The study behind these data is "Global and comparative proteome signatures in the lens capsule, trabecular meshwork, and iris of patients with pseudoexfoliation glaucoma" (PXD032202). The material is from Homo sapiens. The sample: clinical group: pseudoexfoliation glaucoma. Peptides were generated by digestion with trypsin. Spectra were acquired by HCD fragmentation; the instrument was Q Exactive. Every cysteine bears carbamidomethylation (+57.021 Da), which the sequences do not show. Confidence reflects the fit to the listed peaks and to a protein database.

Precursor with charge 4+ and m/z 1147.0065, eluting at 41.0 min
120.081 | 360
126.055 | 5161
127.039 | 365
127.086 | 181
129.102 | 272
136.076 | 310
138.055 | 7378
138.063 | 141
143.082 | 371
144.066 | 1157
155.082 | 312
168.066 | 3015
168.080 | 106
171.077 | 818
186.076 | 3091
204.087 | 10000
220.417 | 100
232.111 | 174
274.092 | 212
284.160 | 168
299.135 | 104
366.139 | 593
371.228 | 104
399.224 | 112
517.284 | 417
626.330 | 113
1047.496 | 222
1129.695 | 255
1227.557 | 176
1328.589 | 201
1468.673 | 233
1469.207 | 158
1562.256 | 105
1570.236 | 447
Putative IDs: no peptide assigned